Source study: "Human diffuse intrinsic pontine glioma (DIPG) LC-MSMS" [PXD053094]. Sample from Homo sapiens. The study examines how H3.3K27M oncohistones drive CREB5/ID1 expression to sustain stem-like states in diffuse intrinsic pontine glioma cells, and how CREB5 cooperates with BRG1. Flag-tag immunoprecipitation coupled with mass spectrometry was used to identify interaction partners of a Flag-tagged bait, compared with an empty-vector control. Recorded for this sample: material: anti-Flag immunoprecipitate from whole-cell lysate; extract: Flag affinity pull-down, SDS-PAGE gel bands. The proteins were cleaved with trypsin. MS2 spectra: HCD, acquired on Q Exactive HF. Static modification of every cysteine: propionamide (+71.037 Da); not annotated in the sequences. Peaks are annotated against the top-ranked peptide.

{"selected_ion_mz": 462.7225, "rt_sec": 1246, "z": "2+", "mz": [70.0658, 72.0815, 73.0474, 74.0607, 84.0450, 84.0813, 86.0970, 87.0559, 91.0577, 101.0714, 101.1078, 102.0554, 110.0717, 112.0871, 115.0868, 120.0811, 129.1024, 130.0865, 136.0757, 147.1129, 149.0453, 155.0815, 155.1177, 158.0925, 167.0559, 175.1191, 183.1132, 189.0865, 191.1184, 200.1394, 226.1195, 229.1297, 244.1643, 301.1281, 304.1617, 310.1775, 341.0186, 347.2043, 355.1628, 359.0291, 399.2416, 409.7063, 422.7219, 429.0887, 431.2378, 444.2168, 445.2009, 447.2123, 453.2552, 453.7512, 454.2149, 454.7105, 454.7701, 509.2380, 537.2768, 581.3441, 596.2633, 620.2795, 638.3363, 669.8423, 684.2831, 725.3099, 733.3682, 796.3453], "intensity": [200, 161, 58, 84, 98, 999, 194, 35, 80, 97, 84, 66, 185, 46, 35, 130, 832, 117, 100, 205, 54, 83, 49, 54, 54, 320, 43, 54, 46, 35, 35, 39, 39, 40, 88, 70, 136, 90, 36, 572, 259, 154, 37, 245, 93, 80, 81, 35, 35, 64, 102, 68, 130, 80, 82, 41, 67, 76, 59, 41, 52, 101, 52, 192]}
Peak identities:
175.1191 → y1 +R
304.1617 → y2 +E
596.2633 → y4 +YE
725.3099 → y5 +E
796.3453 → y6 +A
200.1394 → b2 +KA
158.0925 → y1-NH3
183.1132 → b2-NH3
101.1078 → a1
454.2149 → precursor-NH3²⁺
84.0450 → imm E-H2O
84.0813 → imm K-NH3
102.0554 → imm E
112.0871 → imm R-NH3
136.0757 → imm Y
Possible identities:
1) KAEYEER [fairly high]
Modifications: none | Chemical formula: C39H61N11O15 | Intensity explained: 30% | Bond coverage: 5 of 6 | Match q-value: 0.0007 | Order taken from the database: Y4-E5